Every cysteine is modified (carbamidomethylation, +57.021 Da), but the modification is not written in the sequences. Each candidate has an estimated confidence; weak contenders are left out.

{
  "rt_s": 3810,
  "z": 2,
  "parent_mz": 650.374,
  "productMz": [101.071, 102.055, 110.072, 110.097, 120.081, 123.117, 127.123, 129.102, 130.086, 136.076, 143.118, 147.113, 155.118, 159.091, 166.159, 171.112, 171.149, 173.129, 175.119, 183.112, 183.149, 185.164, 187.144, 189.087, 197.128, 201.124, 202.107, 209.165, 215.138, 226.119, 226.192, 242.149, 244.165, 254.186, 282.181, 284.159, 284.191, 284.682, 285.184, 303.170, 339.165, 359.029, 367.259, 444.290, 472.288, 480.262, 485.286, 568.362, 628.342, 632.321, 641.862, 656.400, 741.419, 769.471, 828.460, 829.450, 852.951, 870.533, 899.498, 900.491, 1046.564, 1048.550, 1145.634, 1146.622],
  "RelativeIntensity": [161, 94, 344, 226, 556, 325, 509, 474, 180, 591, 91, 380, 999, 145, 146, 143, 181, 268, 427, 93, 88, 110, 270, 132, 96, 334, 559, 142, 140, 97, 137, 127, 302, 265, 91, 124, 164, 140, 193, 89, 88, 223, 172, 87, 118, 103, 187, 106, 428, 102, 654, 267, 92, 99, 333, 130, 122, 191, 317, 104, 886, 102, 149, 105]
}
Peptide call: (+26)-KVFASLPQVER (55%)
Measured neutral mass: 1298.733 Da
Peak annotations: 101.071 is imm Q | 102.055 is imm E | 120.081 is imm F | 127.123 is a1 | 155.118 is b1 | 175.119 is y1 | 226.192 is a2 | 254.186 is b2 | 472.288 is b4 | 628.342 is y5 | 641.862 is precursor-NH3++ | 741.419 is y6 | 828.460 is y7 | 899.498 is y8 | 1046.564 is y9 | 1145.634 is y10

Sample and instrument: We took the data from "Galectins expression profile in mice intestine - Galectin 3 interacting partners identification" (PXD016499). The biological material was derived from Mus musculus. Sample conditions: strain: C57BL/6; material: jejunum enterocytes. Digested with trypsin. Dissociation method: HCD.